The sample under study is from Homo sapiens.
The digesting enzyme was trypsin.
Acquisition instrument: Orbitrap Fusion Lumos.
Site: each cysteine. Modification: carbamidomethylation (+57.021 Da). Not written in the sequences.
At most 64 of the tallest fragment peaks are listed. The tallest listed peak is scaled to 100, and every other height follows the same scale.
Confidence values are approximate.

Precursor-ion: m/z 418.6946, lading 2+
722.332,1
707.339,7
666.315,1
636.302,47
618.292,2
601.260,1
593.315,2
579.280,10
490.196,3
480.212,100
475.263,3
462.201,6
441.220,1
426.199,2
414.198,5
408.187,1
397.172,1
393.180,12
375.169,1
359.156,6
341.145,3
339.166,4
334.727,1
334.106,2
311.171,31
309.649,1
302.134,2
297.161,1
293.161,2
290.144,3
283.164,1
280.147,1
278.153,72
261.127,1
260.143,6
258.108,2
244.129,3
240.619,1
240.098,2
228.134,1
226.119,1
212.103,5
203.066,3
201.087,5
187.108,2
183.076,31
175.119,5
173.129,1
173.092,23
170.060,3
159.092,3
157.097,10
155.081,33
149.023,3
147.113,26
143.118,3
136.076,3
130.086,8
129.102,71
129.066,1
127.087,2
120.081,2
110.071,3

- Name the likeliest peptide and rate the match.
  EAGVSDMK
Chance of being right: 99%

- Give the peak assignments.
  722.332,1 ?
707.339,7 y7
666.315,1 ?
636.302,47 y6
618.292,2 y6-H2O
601.260,1 ?
593.315,2 ?
579.280,10 y5
490.196,3 ?
480.212,100 y4
475.263,3 ?
462.201,6 y4-H2O
441.220,1 ?
426.199,2 b5-H2O
414.198,5 ?
408.187,1 ?
397.172,1 ?
393.180,12 y3
375.169,1 y3-H2O
359.156,6 internal GVSD
341.145,3 ?
339.166,4 b4-H2O
334.727,1 ?
334.106,2 internal SDM
311.171,31 ?
309.649,1 y6-H2O++
302.134,2 internal VSD
297.161,1 ?
293.161,2 ?
290.144,3 y5++
283.164,1 ?
280.147,1 ?
278.153,72 y2
261.127,1 y2-NH3
260.143,6 y2-H2O
258.108,2 b3
244.129,3 internal GVS
240.619,1 ?
240.098,2 b3-H2O
228.134,1 internal AGV
226.119,1 internal GVS-H2O
212.103,5 ?
203.066,3 internal SD
201.087,5 b2
187.108,2 internal VS
183.076,31 b2-H2O
175.119,5 ?
173.129,1 ?
173.092,23 a2
170.060,3 ?
159.092,3 ?
157.097,10 internal GV
155.081,33 ?
149.023,3 ?
147.113,26 y1
143.118,3 ?
136.076,3 ?
130.086,8 y1-NH3
129.102,71 y1-H2O
129.066,1 internal AG
127.087,2 ?
120.081,2 ?
110.071,3 ?

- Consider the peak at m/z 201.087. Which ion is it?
  m/z 201.087: b2, the first 2 residues (EA), charge 1+.